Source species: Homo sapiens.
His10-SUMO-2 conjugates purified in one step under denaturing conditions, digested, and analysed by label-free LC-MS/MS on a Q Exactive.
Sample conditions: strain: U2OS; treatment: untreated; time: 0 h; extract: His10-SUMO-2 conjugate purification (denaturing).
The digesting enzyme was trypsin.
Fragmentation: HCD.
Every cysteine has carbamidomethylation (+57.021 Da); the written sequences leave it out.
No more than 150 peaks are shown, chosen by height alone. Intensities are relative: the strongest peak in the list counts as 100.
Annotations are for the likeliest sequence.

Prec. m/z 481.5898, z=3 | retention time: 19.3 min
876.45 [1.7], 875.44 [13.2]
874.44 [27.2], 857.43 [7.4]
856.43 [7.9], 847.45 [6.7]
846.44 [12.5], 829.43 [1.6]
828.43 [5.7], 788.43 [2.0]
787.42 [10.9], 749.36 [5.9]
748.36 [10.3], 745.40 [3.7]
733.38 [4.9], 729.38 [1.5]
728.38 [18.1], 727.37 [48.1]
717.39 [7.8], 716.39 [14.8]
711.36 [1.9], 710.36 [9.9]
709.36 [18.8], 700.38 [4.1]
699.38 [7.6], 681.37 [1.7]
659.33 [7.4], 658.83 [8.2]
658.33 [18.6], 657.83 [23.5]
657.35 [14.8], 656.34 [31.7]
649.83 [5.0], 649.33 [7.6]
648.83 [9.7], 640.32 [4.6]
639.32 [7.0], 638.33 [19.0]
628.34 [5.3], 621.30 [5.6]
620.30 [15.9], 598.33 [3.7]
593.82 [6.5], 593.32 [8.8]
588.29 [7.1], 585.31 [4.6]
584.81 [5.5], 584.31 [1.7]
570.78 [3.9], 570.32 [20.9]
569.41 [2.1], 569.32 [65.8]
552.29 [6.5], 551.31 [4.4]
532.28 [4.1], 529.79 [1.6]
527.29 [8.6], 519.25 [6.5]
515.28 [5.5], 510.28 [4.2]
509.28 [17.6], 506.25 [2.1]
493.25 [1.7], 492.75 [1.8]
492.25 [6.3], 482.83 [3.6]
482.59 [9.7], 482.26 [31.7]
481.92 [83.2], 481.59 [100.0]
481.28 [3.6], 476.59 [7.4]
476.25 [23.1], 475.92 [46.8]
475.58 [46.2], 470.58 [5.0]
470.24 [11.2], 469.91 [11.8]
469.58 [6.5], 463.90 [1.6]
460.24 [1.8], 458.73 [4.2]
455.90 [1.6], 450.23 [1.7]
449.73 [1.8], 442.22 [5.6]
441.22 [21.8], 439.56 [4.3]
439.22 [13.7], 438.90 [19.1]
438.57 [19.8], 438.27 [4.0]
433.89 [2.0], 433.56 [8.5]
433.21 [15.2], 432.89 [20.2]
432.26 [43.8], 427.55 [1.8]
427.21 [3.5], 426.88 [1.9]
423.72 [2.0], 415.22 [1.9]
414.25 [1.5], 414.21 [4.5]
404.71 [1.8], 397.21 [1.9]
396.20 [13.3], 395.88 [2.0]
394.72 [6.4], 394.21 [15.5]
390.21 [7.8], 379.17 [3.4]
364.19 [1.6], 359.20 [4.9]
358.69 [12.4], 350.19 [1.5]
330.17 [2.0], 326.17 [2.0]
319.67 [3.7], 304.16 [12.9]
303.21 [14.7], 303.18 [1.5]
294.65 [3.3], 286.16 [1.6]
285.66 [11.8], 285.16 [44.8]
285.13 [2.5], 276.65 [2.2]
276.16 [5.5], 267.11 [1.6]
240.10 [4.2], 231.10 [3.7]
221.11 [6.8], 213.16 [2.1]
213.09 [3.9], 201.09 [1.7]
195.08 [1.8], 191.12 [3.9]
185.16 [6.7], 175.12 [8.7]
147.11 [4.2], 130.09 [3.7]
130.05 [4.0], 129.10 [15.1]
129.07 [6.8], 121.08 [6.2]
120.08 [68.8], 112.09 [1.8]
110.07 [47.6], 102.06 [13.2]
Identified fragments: 102.06 a1 | 110.07 imm H | 112.09 imm R-NH3 | 120.08 imm F | 121.08 imm F+i | 129.10 y1-H2O | 130.09 y1-NH3 | 147.11 y1 | 201.09 internal EA | 240.10 b2-H2O | 267.11 internal HE | 276.16 y4-H2O²⁺ | 276.65 y4-NH3²⁺ | 285.13 internal FH | 285.16 y4²⁺ | 285.66 y4²⁺+i | 303.21 y2 | 319.67 b5-H2O²⁺ | 350.19 y5-NH3²⁺ | 358.69 y5²⁺ | 359.20 y5²⁺+i | 364.19 b6²⁺ | 394.21 y6²⁺ | 394.72 y6²⁺+i | 396.20 b3-H2O | 414.21 b3 | 432.26 y3 | 438.57 y10³⁺ | 449.73 y7-H2O²⁺ | 450.23 y7-H2O²⁺+i | 458.73 y7²⁺ | 475.58 precursor-H2O³⁺ | 475.92 precursor-NH3³⁺ | 476.25 precursor-NH3³⁺+i | 476.59 precursor-NH3³⁺+2i | 481.59 precursor³⁺ | 481.92 precursor³⁺+i | 482.26 precursor³⁺+2i | 482.59 precursor³⁺+3i | 506.25 b8²⁺ | 509.28 b4-H2O | 515.28 y8²⁺ | 527.29 b4 | 551.31 y4-H2O | 552.29 y4-NH3 | 569.32 y4 | 570.32 y4+i | 570.78 b9²⁺ | 584.81 y9-NH3²⁺ | 585.31 y9-NH3²⁺+i | 593.32 y9²⁺ | 628.34 a5 | 638.33 b5-H2O | 639.32 b5-H2O+i | 640.32 b5-H2O+2i | 648.83 b10²⁺ | 649.33 b10²⁺+i | 649.83 b10²⁺+2i | 656.34 b5 | 657.35 b5+i | 699.38 a6 | 700.38 a6+i | 709.36 b6-H2O | 710.36 b6-H2O+i | 711.36 b6-H2O+2i | 716.39 y5 | 717.39 y5+i | 727.37 b6 | 728.38 b6+i | 729.38 b6+2i | 787.42 y6 | 788.43 y6+i | 846.44 a7 | 847.45 a7+i | 856.43 b7-H2O | 857.43 b7-H2O+i | 874.44 b7 | 875.44 b7+i | 876.45 b7+2i
Peptide matches:
- EQRLEAFHERK: secure, 99%
Mods: none; Elemental formula: C62H99N21O19; Calculated mass: 1441.7426 Da; Error: +3.4 ppm; Share of listed intensity explained: 74%; Bonds covered: 10 of 10; Protein match: Scaffold attachment factor B2 (SAFB2, Q14151); Residues: 648-658; Measured neutral mass: 1441.748 Da; Stretches of unproven order: none